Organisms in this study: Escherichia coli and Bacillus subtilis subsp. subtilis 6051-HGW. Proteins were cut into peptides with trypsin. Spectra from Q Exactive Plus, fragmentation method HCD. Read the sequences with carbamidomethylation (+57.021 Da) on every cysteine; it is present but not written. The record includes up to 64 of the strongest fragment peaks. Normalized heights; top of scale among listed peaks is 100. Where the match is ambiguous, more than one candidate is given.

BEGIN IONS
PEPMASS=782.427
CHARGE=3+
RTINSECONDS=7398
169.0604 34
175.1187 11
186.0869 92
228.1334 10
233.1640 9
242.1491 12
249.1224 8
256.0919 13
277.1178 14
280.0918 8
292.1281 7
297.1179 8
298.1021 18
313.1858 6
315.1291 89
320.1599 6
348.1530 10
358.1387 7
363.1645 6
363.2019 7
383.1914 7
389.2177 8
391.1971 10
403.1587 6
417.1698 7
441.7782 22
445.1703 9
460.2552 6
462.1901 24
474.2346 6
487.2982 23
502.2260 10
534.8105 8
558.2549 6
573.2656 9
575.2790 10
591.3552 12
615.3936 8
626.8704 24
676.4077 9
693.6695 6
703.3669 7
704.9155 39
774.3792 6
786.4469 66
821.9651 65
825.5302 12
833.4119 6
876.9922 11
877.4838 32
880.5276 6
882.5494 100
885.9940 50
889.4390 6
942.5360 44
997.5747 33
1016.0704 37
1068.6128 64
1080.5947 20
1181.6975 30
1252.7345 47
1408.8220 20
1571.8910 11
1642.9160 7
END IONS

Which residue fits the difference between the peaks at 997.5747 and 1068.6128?
The observed gap, 71.0381, agrees with the residue mass of alanine (A), 71.0371.

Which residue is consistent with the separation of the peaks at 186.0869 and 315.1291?
A residue mass of 129.0426, that of glutamate (E), matches the observed gap of 129.0422.

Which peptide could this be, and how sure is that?
NAEFLQAYGVAIADGPLKGLAAR
Estimated confidence: 0.99

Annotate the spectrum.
{"169.0604": "b2-NH3+", "175.1187": "y1+", "186.0869": "b2+", "228.1334": "GVA internal", "242.1491": "LQ internal", "249.1224": "EF-CO internal", "277.1178": "EF internal", "292.1281": "AYG internal", "297.1179": "b3-H2O+", "298.1021": "b3-NH3+", "313.1858": "LQA internal", "315.1291": "b3+", "320.1599": "YGV internal", "348.1530": "AEF internal", "363.1645": "QAY internal", "383.1914": "DGPL internal", "389.2177": "FLQ internal", "391.1971": "AYGV internal", "441.7782": "y9++", "445.1703": "b4-NH3+", "460.2552": "FLQA internal", "487.2982": "y5+", "534.8105": "y11++", "558.2549": "b5-NH3+", "575.2790": "b5+", "591.3552": "y12++", "615.3936": "y6+", "626.8704": "y13++", "676.4077": "y14++", "704.9155": "y15++", "774.3792": "b7+", "786.4469": "y16++", "821.9651": "y17++", "825.5302": "y8+", "876.9922": "y18-H2O++", "877.4838": "y18-NH3++", "882.5494": "y9+", "885.9940": "y18++", "942.5360": "y19++", "997.5747": "y10+", "1016.0704": "y20++", "1068.6128": "y11+", "1080.5947": "y21++", "1181.6975": "y12+", "1252.7345": "y13+", "1408.8220": "y15+", "1571.8910": "y16+", "1642.9160": "y17+"}

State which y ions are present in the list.
y1, y5, y6, y8, y9, y10, y11, y12, y13, y14, y15, y16, y17, y18, y19, y20 and y21.

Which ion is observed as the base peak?
m/z 882.5494: y9+, the last 9 residues (GPLKGLAAR), charge 1+.

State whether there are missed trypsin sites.
Yes; the enzyme missed 1, after K18.